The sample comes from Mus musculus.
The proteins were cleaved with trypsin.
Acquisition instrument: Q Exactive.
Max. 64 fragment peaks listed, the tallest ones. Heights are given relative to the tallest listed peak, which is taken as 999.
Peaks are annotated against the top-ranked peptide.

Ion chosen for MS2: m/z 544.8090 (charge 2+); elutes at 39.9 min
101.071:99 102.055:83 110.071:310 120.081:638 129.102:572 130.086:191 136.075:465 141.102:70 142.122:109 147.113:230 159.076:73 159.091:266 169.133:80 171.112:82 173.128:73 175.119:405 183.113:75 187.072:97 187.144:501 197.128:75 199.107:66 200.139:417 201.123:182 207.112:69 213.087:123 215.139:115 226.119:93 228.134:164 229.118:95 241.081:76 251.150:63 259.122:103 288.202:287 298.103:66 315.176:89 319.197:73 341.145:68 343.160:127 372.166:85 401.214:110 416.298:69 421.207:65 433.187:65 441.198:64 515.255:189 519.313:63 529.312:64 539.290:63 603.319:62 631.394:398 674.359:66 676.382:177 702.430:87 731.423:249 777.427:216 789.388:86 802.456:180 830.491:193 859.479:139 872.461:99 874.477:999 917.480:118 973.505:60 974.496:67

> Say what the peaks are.
175.119 is y1 | 401.214 is y3 | 529.312 is y4 | 676.382 is y5 | 777.427 is y6 | 874.477 is y7 | 215.139 is b2 | 197.128 is b2-H2O | 187.144 is a2 | 102.055 is imm(E) | 120.081 is imm(F)

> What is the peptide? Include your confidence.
{"TIPTFKPER": "99%"}

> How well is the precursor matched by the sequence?
Calculated m/z: 544.8086; error: +0.8 ppm.

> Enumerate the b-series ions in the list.
b2.

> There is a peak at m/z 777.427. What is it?
Ion y6 is the peak at m/z 777.427: the last 6 residues (TFKPER), charge 1+.